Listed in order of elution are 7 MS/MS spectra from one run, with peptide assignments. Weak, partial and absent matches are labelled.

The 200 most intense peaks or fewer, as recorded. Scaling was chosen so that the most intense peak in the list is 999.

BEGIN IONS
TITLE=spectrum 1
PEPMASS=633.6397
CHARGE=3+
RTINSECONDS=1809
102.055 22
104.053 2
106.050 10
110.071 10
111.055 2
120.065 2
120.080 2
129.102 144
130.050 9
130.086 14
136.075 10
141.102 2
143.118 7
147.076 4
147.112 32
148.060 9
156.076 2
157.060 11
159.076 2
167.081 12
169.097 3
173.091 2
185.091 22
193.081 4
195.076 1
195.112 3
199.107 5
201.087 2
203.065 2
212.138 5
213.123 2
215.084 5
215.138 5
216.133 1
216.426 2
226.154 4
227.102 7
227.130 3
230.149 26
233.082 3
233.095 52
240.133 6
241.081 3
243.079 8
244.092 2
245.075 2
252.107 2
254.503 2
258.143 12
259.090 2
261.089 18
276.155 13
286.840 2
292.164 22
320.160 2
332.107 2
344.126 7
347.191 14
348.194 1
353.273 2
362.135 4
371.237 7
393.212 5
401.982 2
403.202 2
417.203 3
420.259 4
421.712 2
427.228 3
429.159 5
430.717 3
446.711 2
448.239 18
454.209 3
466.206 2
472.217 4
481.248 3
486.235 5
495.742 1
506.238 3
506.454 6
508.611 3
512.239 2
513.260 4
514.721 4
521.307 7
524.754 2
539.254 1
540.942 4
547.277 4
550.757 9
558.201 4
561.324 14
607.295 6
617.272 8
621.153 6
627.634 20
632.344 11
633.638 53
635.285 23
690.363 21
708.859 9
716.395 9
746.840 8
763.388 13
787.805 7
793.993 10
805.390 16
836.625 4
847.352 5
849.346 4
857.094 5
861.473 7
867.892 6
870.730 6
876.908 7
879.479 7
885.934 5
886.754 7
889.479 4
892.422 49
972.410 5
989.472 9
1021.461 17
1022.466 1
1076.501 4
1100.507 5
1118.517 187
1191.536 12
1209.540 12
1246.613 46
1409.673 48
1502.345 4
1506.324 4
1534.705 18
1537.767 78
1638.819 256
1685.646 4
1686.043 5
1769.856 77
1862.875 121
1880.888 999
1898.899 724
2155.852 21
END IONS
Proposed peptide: EMTKYKPESDELTAEK 99%
Calculated monoisotopic mass: 1897.8979 Da
Neutral mass: 1897.897 Da
Stretches of unproven order: none
Labelled peaks: [(102.055, "a1"), (104.053, "M immonium"), (129.102, "y1-18"), (130.086, "y1-17"), (136.075, "Y immonium"), (147.112, "y1"), (233.095, "a2"), (243.079, "b2-18"), (258.143, "y2-18"), (261.089, "b2"), (276.155, "y2"), (332.107, "ESD internal"), (344.126, "b3-18"), (347.191, "y3"), (348.194, "y3 13C"), (362.135, "b3"), (393.212, "TKY internal"), (403.202, "y7^2"), (420.259, "KYK internal"), (429.159, "PESD internal"), (430.717, "b7-18^2"), (446.711, "y8^2"), (448.239, "y4"), (472.217, "b4-18"), (513.260, "y13^3"), (521.307, "TKYK internal"), (550.757, "y10-18^2"), (558.201, "PESDE internal"), (561.324, "y5"), (627.634, "parent-18^3"), (633.638, "parent^3"), (635.285, "b5-18"), (690.363, "y6"), (805.390, "y7"), (867.892, "b15-18^2"), (876.908, "b15^2"), (892.422, "y8"), (989.472, "b8-18"), (1021.461, "y9"), (1022.466, "y9 13C"), (1076.501, "b9-18"), (1100.507, "y10-18"), (1118.517, "y10"), (1191.536, "b10-18"), (1209.540, "b10"), (1246.613, "y11"), (1409.673, "y12"), (1534.705, "b13-18"), (1537.767, "y13"), (1638.819, "y14"), (1769.856, "y15"), (1898.899, "parent")]

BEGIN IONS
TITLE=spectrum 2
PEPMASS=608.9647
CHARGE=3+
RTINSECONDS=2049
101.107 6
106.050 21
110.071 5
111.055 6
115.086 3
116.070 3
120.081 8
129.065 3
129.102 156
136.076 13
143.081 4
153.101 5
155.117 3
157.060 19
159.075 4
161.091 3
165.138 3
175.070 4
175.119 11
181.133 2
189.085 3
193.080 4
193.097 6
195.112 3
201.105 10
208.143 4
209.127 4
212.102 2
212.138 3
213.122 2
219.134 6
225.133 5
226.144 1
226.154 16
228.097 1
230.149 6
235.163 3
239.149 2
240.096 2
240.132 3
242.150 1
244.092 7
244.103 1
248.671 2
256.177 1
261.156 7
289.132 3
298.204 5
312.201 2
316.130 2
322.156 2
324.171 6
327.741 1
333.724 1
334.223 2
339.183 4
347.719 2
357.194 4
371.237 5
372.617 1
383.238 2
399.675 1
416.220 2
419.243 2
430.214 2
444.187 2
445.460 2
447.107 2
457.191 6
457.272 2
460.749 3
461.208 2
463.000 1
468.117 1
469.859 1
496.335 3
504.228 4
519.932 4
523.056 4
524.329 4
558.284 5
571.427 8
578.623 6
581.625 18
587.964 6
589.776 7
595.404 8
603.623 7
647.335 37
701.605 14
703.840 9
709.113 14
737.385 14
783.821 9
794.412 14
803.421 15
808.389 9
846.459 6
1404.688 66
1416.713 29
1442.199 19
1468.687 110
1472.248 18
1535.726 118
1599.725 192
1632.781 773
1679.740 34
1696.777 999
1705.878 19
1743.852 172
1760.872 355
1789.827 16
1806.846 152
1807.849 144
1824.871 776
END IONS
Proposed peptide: KPMSQMRM[Oxidation]ATPMLMR 50%; else KPMSQM[Oxidation]RMATPMLMR 35%; else something else 15%
Neutral mass: 1823.872 Da
Labelled peaks, taking the likeliest candidate: [(101.107, "a1"), (175.119, "y1"), (208.143, "b2-18"), (209.127, "b2-17"), (226.154, "b2"), (289.132, "y2-17"), (316.130, "PMS internal"), (324.171, "y5^2"), (339.183, "b3-18"), (357.194, "b3"), (419.243, "y3"), (430.214, "b7^2"), (444.187, "PMSQ internal"), (589.776, "b10^2"), (647.335, "y5"), (1404.688, "y12-64"), (1468.687, "y12"), (1535.726, "y13-64"), (1599.725, "y13"), (1632.781, "y14-64"), (1679.740, "y14-17"), (1696.777, "y14"), (1824.871, "parent")]

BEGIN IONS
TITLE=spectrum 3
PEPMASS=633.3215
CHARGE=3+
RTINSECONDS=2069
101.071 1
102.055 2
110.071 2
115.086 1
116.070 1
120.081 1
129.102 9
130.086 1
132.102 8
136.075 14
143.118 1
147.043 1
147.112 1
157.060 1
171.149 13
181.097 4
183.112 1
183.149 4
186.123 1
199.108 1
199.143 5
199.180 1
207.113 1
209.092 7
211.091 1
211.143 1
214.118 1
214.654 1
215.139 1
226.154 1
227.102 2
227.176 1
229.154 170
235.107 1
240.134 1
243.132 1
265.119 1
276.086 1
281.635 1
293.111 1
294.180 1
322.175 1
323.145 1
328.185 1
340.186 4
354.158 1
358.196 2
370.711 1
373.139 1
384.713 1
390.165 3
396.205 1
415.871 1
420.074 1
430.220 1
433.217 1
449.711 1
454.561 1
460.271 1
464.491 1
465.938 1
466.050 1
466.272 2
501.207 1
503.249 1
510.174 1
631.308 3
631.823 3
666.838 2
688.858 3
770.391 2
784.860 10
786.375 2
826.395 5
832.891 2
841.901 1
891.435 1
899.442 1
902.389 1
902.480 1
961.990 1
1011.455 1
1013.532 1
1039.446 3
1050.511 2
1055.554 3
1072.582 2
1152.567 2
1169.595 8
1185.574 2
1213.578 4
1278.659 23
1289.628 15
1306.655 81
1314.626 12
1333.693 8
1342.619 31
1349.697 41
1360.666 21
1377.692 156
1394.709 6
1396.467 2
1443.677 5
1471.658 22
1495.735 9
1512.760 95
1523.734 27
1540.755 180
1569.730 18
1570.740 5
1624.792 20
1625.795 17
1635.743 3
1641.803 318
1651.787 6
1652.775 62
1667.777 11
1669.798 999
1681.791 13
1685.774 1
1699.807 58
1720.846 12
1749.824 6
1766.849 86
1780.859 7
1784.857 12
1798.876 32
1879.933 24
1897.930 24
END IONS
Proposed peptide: VVEFRHMRNHAYEPL 99%
Calculated monoisotopic mass: 1896.9417 Da
Neutral mass: 1896.943 Da
Stretches of unproven order: F4-H6, M7-R8
Labelled peaks: [(102.055, "E immonium"), (110.071, "H immonium"), (120.081, "F immonium"), (132.102, "y1"), (136.075, "Y immonium"), (171.149, "a2"), (199.108, "EP-28 internal"), (199.143, "b2"), (207.113, "AY-28 internal"), (209.092, "EP-18 internal"), (211.143, "y2-18"), (227.102, "EP internal"), (229.154, "y2"), (235.107, "AY internal"), (265.119, "YE-28 internal"), (293.111, "YE internal"), (323.145, "NHA internal"), (328.185, "b3"), (340.186, "y3-18"), (358.196, "y3"), (384.713, "b6^2"), (390.165, "YEP internal"), (433.217, "EFR internal"), (501.207, "HAYE internal"), (503.249, "y4-18"), (826.395, "b13-18^2"), (841.901, "y13-17^2"), (891.435, "y14-17^2"), (1055.554, "b8"), (1152.567, "b9-17"), (1169.595, "b9"), (1278.659, "a10"), (1289.628, "b10-17"), (1306.655, "b10"), (1349.697, "a11"), (1360.666, "b11-17"), (1377.692, "b11"), (1512.760, "a12"), (1523.734, "b12-17"), (1540.755, "b12"), (1641.803, "a13"), (1651.787, "b13-18"), (1652.775, "b13-17"), (1669.798, "b13"), (1681.791, "y13-18"), (1699.807, "y13"), (1749.824, "b14-17"), (1766.849, "b14"), (1780.859, "y14-18"), (1798.876, "y14")]

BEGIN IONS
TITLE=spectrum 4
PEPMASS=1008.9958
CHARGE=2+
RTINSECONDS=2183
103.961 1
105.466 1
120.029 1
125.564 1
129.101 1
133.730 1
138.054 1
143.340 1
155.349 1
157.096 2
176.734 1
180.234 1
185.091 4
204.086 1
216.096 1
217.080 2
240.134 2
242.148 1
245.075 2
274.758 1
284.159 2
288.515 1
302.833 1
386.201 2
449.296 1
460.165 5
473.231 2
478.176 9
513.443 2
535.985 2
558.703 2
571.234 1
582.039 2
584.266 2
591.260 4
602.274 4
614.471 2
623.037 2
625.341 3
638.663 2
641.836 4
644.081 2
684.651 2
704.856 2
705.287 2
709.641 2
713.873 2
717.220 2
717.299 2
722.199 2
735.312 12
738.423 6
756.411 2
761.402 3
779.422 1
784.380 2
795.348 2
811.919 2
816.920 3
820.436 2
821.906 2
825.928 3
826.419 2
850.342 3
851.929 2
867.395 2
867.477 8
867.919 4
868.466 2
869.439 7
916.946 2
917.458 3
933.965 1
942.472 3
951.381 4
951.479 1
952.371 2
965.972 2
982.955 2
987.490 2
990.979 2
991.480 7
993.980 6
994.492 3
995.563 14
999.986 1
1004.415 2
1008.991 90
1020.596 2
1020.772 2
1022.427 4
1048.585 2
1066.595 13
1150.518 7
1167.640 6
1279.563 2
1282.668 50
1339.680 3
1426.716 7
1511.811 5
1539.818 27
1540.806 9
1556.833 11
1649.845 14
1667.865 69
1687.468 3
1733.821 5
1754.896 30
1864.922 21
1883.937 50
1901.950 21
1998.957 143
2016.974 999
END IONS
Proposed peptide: SPVGQRIEKATDGSLQSED 90%
Calculated monoisotopic mass: 2015.9760 Da
Neutral mass: 2015.977 Da
Stretches of unproven order: S1-P2, G4-R6
Labelled peaks: [(157.096, "a2"), (185.091, "b2"), (245.075, "y2-18"), (284.159, "b3"), (460.165, "y4-18"), (478.176, "y4"), (591.260, "y5"), (625.341, "b6"), (641.836, "b12^2"), (704.856, "b14-18^2"), (717.299, "y7-18"), (735.312, "y7"), (738.423, "b7"), (761.402, "b15-18^2"), (825.928, "b16-17^2"), (850.342, "y8"), (869.439, "b17-17^2"), (916.946, "y17^2"), (933.965, "b18-17^2"), (942.472, "b18^2"), (951.381, "y9"), (995.563, "b9"), (999.986, "parent-18^2"), (1004.415, "y10-18"), (1008.991, "parent^2"), (1022.427, "y10"), (1048.585, "b10-18"), (1066.595, "b10"), (1150.518, "y11"), (1167.640, "b11"), (1279.563, "y12"), (1282.668, "b12"), (1339.680, "b13"), (1426.716, "b14"), (1511.811, "a15"), (1539.818, "b15"), (1649.845, "b16-18"), (1667.865, "b16"), (1733.821, "y16"), (1754.896, "b17"), (1883.937, "b18"), (2016.974, "parent")]

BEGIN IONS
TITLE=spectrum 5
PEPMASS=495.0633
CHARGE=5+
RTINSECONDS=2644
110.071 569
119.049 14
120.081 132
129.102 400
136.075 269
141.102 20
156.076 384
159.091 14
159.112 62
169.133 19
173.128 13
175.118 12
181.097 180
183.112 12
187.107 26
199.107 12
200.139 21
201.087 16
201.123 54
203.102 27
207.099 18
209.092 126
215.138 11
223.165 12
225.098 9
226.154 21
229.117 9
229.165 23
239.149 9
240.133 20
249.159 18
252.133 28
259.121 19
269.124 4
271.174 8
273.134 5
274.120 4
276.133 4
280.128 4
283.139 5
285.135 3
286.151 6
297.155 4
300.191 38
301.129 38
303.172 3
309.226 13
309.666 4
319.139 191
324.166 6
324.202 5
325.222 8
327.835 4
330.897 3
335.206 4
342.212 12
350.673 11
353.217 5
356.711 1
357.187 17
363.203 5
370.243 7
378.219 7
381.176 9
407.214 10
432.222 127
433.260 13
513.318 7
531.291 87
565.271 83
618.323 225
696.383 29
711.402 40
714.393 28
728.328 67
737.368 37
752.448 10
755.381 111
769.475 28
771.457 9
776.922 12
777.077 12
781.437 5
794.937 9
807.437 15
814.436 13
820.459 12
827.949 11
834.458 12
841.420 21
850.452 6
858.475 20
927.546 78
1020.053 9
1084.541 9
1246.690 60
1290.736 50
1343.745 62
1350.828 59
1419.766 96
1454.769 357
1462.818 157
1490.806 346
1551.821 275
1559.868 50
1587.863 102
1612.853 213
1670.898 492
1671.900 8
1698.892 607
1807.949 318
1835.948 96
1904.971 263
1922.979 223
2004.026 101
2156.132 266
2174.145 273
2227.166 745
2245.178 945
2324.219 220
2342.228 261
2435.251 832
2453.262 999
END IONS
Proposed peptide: EPAERYIKDRTLPFHSVIYH 99%
Calculated monoisotopic mass: 2470.2757 Da
Neutral mass: 2470.280 Da
Stretches of unproven order: E4-I7, K8-F14
Labelled peaks: [(110.071, "H immonium"), (120.081, "F immonium"), (136.075, "Y immonium"), (156.076, "y1"), (159.112, "SV-28 internal"), (187.107, "SV internal"), (199.107, "a2"), (201.087, "AE internal"), (209.092, "b2-18"), (215.138, "TL internal"), (225.098, "HS internal"), (280.128, "b3-18"), (283.139, "b5-18^2"), (285.135, "FH internal"), (286.151, "ER internal"), (300.191, "SVI internal"), (301.129, "y2-18"), (309.666, "y5^2"), (319.139, "y2"), (324.166, "HSV internal"), (357.187, "AER internal"), (432.222, "y3"), (531.291, "y4"), (565.271, "b5-18"), (618.323, "y5"), (728.328, "b6-18"), (737.368, "y6-18"), (755.381, "y6"), (841.420, "b7-18"), (1084.541, "b9-18"), (1454.769, "b12-18"), (1551.821, "b13-18"), (1612.853, "y13"), (1698.892, "b14-18"), (1835.948, "b15-18"), (1922.979, "b16-18"), (2156.132, "y17-18"), (2174.145, "y17"), (2227.166, "y18-18"), (2245.178, "y18"), (2324.219, "y19-18"), (2342.228, "y19")]

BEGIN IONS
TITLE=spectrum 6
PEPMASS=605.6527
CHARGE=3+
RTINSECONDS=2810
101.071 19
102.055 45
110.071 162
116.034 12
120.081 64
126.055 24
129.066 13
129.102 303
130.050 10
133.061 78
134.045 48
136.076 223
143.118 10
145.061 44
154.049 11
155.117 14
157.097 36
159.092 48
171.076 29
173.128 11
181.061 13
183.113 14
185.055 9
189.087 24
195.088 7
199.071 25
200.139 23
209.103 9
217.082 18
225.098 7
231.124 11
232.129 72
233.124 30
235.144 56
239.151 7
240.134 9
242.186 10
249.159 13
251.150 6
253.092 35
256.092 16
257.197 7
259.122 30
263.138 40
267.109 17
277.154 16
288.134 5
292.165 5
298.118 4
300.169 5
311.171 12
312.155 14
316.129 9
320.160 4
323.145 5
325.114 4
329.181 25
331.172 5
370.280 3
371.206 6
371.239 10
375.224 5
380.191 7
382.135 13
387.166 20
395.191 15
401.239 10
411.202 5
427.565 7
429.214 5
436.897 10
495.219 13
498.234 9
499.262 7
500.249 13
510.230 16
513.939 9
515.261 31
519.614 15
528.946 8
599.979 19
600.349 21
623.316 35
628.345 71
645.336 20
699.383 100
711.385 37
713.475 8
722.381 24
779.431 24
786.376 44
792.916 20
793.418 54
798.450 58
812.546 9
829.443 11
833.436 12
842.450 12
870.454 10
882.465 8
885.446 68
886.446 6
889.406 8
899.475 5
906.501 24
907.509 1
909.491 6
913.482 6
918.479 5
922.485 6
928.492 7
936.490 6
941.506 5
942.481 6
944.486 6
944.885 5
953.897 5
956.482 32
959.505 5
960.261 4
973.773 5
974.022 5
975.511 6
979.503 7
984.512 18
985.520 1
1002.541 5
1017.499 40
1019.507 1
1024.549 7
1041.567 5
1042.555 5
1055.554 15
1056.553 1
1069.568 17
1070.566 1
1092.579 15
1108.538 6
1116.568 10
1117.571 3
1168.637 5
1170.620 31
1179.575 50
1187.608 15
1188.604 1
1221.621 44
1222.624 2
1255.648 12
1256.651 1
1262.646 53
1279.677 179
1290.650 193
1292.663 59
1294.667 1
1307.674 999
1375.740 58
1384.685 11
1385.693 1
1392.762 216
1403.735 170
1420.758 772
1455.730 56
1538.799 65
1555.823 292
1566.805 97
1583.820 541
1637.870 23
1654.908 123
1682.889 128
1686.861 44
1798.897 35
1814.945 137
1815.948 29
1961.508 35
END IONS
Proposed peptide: KAEWLAVKDEHLYVGG 99%
Calculated monoisotopic mass: 1813.9363 Da
Neutral mass: 1813.936 Da
Stretches of unproven order: none
Labelled peaks: [(102.055, "E immonium"), (110.071, "H immonium"), (129.102, "VG-28 internal"), (133.061, "y2"), (136.076, "Y immonium"), (157.097, "VG internal"), (159.092, "W immonium"), (183.113, "b2-17"), (200.139, "b2"), (232.129, "y3"), (235.144, "YV-28 internal"), (249.159, "LY-28 internal"), (251.150, "HL internal"), (263.138, "YV internal"), (267.109, "EH internal"), (277.154, "LY internal"), (288.134, "EW-28 internal"), (298.118, "EW-18 internal"), (300.169, "WL internal"), (311.171, "b3-18"), (312.155, "b3-17"), (316.129, "EW internal"), (320.160, "YVG internal"), (329.181, "b3"), (371.206, "WLA internal"), (380.191, "EHL internal"), (382.135, "DEH internal"), (387.166, "AEW internal"), (395.191, "y4"), (411.202, "EWL-18 internal"), (429.214, "EWL internal"), (495.219, "DEHL internal"), (498.234, "b4-17"), (500.249, "y9-18^2"), (510.230, "KDEH internal"), (515.261, "b4"), (599.979, "parent-17^3"), (600.349, "a5"), (628.345, "b5"), (645.336, "y6"), (699.383, "b6"), (798.450, "b7"), (833.436, "b14-17^2"), (870.454, "b15^2"), (889.406, "y8"), (1017.499, "y9"), (1024.549, "b9-17"), (1041.567, "b9"), (1116.568, "y10"), (1117.571, "y10 13C"), (1170.620, "b10"), (1187.608, "y11"), (1188.604, "y11 13C"), (1279.677, "a11"), (1290.650, "b11-17"), (1307.674, "b11"), (1392.762, "a12"), (1403.735, "b12-17"), (1420.758, "b12"), (1555.823, "a13"), (1566.805, "b13-17"), (1583.820, "b13"), (1682.889, "b14"), (1686.861, "y15"), (1814.945, "parent"), (1815.948, "parent 13C")]

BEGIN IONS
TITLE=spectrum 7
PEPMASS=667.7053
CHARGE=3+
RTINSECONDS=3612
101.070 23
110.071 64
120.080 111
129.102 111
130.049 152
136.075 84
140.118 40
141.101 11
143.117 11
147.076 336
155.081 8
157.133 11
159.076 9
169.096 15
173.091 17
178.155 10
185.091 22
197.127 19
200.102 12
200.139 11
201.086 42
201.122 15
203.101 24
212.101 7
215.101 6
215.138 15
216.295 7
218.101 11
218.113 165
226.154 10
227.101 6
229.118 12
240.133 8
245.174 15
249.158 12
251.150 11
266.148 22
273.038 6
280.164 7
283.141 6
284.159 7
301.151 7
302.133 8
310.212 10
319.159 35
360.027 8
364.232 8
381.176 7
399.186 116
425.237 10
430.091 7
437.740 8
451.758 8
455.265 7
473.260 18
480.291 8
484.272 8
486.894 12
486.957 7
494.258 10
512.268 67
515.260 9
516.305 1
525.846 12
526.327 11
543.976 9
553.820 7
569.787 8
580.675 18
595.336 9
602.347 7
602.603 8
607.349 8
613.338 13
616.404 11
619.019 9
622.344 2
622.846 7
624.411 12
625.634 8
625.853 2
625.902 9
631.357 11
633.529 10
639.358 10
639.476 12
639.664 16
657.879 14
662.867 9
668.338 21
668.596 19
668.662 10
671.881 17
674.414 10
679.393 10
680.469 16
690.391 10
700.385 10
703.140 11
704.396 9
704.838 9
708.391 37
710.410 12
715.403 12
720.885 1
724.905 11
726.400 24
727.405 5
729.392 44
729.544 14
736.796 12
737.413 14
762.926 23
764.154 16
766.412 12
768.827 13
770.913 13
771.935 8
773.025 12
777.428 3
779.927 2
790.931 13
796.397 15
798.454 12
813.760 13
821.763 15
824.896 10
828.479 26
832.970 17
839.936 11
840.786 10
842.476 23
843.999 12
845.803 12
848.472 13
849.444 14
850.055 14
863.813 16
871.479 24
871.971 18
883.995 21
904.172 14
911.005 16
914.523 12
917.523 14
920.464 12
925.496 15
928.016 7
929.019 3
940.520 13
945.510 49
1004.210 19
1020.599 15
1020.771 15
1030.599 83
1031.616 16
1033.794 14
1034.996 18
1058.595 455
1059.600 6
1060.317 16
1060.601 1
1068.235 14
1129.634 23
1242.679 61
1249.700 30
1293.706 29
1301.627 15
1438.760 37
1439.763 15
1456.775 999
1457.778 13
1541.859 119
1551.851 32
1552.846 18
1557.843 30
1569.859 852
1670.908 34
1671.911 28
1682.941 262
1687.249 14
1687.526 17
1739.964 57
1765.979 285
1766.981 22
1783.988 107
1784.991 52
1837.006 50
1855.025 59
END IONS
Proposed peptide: APSKRELYIPSVDLLTAQ 99%
Calculated monoisotopic mass: 2000.0942 Da
Neutral mass: 2000.094 Da
Stretches of unproven order: A1-P2, S3-Y8, P10-S11, V12-D13
Labelled peaks: [(101.070, "Q immonium"), (130.049, "y1-17"), (136.075, "Y immonium"), (141.101, "a2"), (147.076, "y1"), (155.081, "TA-18 internal"), (169.096, "b2"), (173.091, "TA internal"), (185.091, "PS internal"), (197.127, "LT-18 internal"), (200.102, "y2-18"), (201.086, "y2-17"), (201.122, "DL-28 internal"), (215.101, "VD internal"), (215.138, "LT internal"), (218.113, "y2"), (229.118, "DL internal"), (266.148, "PSV-18 internal"), (284.159, "PSV internal"), (301.151, "y3-18"), (302.133, "y3-17"), (319.159, "y3"), (399.186, "PSVD internal"), (473.260, "b8^2"), (512.268, "PSVDL internal"), (662.867, "b12-17^2"), (832.970, "b15-18^2"), (917.523, "a8"), (925.496, "y9-18"), (928.016, "b17^2"), (945.510, "b8"), (1030.599, "a9"), (1058.595, "b9"), (1059.600, "b9 13C"), (1060.601, "b9 13C2"), (1242.679, "b11"), (1438.760, "b13-18"), (1439.763, "b13-18 13C"), (1456.775, "b13"), (1457.778, "b13 13C"), (1541.859, "a14"), (1551.851, "b14-18"), (1552.846, "b14-18 13C"), (1569.859, "b14"), (1682.941, "b15"), (1765.979, "b16-18"), (1766.981, "b16-18 13C"), (1783.988, "b16"), (1784.991, "b16 13C"), (1837.006, "b17-18"), (1855.025, "b17")]

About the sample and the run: Sample source (organism): Bos taurus. The experiment did not involve protease digestion of the sample.